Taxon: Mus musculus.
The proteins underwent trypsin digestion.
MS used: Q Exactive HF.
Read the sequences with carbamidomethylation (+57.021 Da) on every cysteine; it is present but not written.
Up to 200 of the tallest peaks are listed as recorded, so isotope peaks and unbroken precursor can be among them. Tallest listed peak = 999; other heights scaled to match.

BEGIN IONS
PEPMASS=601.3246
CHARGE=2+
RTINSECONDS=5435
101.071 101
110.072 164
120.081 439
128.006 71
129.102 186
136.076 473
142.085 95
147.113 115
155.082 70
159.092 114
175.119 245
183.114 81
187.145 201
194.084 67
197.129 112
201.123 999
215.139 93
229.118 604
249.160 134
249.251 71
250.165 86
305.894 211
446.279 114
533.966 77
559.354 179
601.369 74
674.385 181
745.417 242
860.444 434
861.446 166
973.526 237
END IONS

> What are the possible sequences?
DLLDAN[Deamidated]LTVAR 99%

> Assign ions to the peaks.
175.12 y1 | 446.28 y4 | 559.35 y5 | 674.39 y6 | 745.42 y7 | 860.44 y8 | 973.53 y9 | 229.12 b2 | 201.12 a2 | 187.15 internal-LT-CO | 197.13 internal-LT-H2O | 215.14 internal-LT | 861.45 y8 isotope

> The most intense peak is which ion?
The identity of the m/z 201.123 peak is a2: the first 2 residues (DL), charge 1+, minus CO.

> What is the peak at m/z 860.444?
The peak at m/z 860.444 is y8: the last 8 residues (DANLTVAR), charge 1+.